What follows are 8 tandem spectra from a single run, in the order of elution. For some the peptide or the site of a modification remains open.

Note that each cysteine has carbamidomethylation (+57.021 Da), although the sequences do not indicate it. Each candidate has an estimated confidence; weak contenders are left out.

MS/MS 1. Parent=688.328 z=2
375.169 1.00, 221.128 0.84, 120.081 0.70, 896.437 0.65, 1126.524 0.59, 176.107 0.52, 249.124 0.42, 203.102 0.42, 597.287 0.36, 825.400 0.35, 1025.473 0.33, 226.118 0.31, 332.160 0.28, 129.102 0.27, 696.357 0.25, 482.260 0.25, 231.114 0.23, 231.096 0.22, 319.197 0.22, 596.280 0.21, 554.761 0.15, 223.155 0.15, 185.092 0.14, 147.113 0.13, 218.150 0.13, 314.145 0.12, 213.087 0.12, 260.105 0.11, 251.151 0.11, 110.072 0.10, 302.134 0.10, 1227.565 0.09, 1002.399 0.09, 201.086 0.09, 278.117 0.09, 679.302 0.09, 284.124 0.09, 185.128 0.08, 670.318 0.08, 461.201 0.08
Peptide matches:
1. FTTEAEVDYTAK at M+1 0.99
Mods: none
Cleavages seen: 11 of 11
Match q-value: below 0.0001
Fragment annotation:
147.113 → y1
218.150 → y2
319.197 → y3
482.260 → y4
597.287 → y5
696.357 → y6
825.400 → y7
896.437 → y8
1025.473 → y9
1126.524 → y10
1227.565 → y11
249.124 → b2
129.102 → y1-H2O
554.761 → y10-H2O++
231.114 → b2-H2O
332.160 → b3-H2O
461.201 → b4-H2O
221.128 → a2
185.092 → int(TT-H2O)
201.086 → int(EA)
203.102 → int(TT)
213.087 → int(TE-H2O)
231.096 → int(TE)
284.124 → int(TEA-H2O)
302.134 → int(TEA)
120.081 → imm. F

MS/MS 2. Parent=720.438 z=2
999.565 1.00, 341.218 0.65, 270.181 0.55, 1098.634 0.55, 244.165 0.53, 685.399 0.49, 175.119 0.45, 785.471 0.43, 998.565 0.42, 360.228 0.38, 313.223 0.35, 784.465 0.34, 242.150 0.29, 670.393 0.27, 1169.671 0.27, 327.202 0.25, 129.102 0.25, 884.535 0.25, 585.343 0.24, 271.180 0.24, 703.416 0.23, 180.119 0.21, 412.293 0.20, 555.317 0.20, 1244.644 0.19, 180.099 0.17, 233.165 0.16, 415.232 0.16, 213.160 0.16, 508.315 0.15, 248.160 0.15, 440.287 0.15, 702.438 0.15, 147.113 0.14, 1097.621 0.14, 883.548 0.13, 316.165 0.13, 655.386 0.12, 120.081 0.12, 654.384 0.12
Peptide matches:
1. LGVTSLSPKKSPPK at M+1 0.45
2. another sequence or form 0.55
Fragment annotation:
147.113 → y1
244.165 → y2
341.218 → y3
585.343 → y11++
270.181 → b3
129.102 → y1-H2O
654.384 → y13-H2O++

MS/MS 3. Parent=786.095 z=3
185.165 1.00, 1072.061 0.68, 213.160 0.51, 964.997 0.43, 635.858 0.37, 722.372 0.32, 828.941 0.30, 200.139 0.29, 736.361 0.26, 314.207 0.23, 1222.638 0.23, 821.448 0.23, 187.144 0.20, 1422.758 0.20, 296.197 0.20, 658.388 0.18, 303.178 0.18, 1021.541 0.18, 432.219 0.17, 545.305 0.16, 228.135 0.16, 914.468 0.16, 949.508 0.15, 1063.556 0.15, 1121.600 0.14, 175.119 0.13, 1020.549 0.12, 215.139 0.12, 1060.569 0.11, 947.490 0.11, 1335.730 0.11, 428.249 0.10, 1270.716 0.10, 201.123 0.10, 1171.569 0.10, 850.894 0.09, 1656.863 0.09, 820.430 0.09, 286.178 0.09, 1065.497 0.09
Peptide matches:
1. IVTITGNPHSITTAQYLIEQR at M+1 0.99
Mods: none
Cleavages seen: 17 of 20
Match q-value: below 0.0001
Fragment annotation:
175.119 → y1
303.178 → y2
432.219 → y3
545.305 → y4
658.388 → y5
821.448 → y6
949.508 → y7
1121.600 → y9
1222.638 → y10
1422.758 → y12
1656.863 → y14
828.941 → y14++
914.468 → y16++
964.997 → y17++
1021.541 → y18++
1072.061 → y19++
213.160 → b2
314.207 → b3
1020.549 → b10
1335.730 → b13
820.430 → y14-NH3++
1063.556 → y19-NH3++
296.197 → b3-H2O
185.165 → a2
187.144 → int(TI-CO)
201.123 → int(VT)
215.139 → int(TI)

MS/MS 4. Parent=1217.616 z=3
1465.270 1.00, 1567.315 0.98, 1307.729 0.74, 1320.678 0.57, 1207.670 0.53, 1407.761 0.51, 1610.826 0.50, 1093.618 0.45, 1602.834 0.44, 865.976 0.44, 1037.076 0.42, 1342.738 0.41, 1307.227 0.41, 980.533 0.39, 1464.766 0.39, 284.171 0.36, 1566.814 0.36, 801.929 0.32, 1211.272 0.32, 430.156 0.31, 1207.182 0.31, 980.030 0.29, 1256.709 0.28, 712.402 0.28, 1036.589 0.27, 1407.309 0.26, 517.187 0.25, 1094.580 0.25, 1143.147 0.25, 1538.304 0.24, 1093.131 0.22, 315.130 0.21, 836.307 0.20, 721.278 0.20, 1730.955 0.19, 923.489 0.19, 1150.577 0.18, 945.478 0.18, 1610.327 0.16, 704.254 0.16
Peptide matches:
1. AENDSGFDEATVEVIILDKPGKPEGPLDVTEVHK at M+2 0.99
Mods: none
Cleavages seen: 20 of 33
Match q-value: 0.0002
Fragment annotation:
284.171 → y2
712.402 → y6
1094.580 → y10
1320.678 → y12
1602.834 → y15
801.929 → y15++
1730.955 → y16
865.976 → y16++
923.489 → y17++
980.030 → y18++
1036.589 → y19++
1093.131 → y20++
1207.182 → y22++
1256.709 → y23++
1307.227 → y24++
1342.738 → y25++
1464.766 → y27++
1538.304 → y28++
1566.814 → y29++
1610.327 → y30++
315.130 → b3
430.156 → b4
517.187 → b5
721.278 → b7
836.307 → b8
704.254 → b7-NH3
1211.272 → p-NH3+++
980.533 → y18++ isotope
1307.729 → y24++ isotope
1465.270 → y27++ isotope
1567.315 → y29++ isotope
1610.826 → y30++ isotope

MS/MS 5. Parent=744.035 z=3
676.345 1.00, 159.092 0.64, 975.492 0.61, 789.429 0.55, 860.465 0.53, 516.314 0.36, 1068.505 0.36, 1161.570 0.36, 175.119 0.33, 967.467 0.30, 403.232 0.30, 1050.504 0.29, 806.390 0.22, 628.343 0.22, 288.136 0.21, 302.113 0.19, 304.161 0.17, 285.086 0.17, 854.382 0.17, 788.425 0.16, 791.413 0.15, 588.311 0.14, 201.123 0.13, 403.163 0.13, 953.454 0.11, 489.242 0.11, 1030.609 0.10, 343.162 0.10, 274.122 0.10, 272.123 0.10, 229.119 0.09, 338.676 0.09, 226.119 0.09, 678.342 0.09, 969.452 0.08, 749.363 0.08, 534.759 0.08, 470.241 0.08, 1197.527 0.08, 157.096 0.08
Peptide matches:
1. GVMLSHDNLTWDALCIVER at M+1 0.99
Mods: only the fixed ones
Cleavages seen: 13 of 18
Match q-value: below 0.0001
Fragment annotation:
175.119 → y1
304.161 → y2
403.232 → y3
516.314 → y4
676.345 → y5
338.676 → y5++
789.429 → y6
860.465 → y7
975.492 → y8
1161.570 → y9
157.096 → b2
288.136 → b3
854.382 → b8
967.467 → b9
1068.505 → b10
534.759 → b10++
470.241 → b5-H2O
1050.504 → b10-H2O
201.123 → int(LS)
229.119 → int(VE)
274.122 → int(LC)
302.113 → int(WD)
343.162 → int(DNL)
403.163 → int(TWD)
159.092 → imm. W

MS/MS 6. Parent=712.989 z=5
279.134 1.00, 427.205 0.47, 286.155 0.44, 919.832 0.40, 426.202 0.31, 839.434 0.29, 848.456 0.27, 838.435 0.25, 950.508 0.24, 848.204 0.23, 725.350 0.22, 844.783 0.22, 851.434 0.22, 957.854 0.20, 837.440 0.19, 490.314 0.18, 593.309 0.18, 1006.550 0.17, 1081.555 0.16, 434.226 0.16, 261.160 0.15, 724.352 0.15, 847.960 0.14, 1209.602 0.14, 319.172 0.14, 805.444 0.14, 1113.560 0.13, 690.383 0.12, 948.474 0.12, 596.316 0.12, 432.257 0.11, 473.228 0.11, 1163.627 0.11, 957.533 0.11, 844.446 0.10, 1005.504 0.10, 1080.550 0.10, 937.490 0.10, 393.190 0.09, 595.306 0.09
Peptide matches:
1. GLGNSLFIPKPQIGKISSETLQHYVASNFLSGR at M+2 0.85
2. another sequence or form 0.15
Mods: none
Cleavages seen: 10 of 32
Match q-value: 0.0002
Fragment annotation:
319.172 → y3
432.257 → y4
851.434 → y8
950.508 → y9
1113.560 → y10
948.474 → y17++
844.783 → y23+++
919.832 → y25+++
957.533 → y26+++
1006.550 → y27+++
1209.602 → y22-NH3++

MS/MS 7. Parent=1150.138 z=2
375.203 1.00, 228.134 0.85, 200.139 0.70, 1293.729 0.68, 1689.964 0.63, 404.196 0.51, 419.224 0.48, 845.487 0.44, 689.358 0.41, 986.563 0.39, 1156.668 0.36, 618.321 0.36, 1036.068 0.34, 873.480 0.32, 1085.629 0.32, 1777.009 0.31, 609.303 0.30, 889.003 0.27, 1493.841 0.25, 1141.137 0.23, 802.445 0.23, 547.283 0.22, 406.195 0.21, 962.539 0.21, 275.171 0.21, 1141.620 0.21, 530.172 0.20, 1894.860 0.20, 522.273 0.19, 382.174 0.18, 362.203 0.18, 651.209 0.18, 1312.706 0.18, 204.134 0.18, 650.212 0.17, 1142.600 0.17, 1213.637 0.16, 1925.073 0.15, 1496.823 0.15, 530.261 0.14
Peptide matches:
1. NIFFSPVSIHAVLALAAQGSAGK at M+1 0.99
Mods: none
Cleavages seen: 18 of 22
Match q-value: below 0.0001
Fragment annotation:
204.134 → y2
275.171 → y3
362.203 → y4
419.224 → y5
547.283 → y6
618.321 → y7
689.358 → y8
802.445 → y9
873.480 → y10
986.563 → y11
1085.629 → y12
1156.668 → y13
1293.729 → y14
1493.841 → y16
1689.964 → y18
845.487 → y18++
1777.009 → y19
889.003 → y19++
962.539 → y20++
1036.068 → y21++
228.134 → b2
375.203 → b3
522.273 → b4
609.303 → b5
1142.600 → b10
1213.637 → b11
1312.706 → b12
1496.823 → b14
530.261 → y6-NH3
200.139 → a2
382.174 → int(FFS)

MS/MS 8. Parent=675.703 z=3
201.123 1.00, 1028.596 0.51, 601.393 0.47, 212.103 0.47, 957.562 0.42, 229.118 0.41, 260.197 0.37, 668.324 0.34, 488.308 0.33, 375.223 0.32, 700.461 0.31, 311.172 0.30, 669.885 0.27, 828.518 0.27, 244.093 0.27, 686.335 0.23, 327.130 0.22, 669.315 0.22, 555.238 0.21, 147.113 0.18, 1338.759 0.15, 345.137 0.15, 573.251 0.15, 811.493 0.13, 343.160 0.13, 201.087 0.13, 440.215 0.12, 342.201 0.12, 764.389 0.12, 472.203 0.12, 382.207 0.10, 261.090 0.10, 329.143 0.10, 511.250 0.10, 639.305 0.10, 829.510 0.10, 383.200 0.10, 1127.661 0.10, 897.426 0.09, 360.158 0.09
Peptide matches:
1. DLNETLPNVAEQVLLDLK at M+1 0.99
Mods: none
Cleavages seen: 15 of 17
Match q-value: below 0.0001
Fragment annotation:
147.113 → y1
260.197 → y2
375.223 → y3
488.308 → y4
601.393 → y5
700.461 → y6
828.518 → y7
957.562 → y8
1028.596 → y9
1127.661 → y10
1338.759 → y12
669.885 → y12++
229.118 → b2
343.160 → b3
472.203 → b4
573.251 → b5
686.335 → b6
897.426 → b8
811.493 → y7-NH3
555.238 → b5-H2O
668.324 → b6-H2O
669.315 → b6-NH3
201.123 → a2
201.087 → int(AE)
212.103 → int(PN)
244.093 → int(NE)
311.172 → int(PNV)
327.130 → int(NET-H2O)
329.143 → int(AEQ)
342.201 → int(LLD)
345.137 → int(NET)
382.207 → int(PNVA)
511.250 → int(PNVAE)
639.305 → int(PNVAEQ)

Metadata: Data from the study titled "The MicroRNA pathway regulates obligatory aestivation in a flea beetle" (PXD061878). Sampled organism(s): Psylliodes chrysocephalus. The study asks whether the microRNA pathway regulates obligatory summer dormancy (aestivation) in the cabbage stem flea beetle. Female adults fed dsRNA against Dicer-1 and Drosha, or control dsRNA against GFP, were sampled before aestivation (5 days) and during aestivation (15 days), with controls also at 30 days. Whole-body proteomes were compared by label-free quantification. The proteins were cleaved with trypsin. Run on Q Exactive, fragmented with HCD.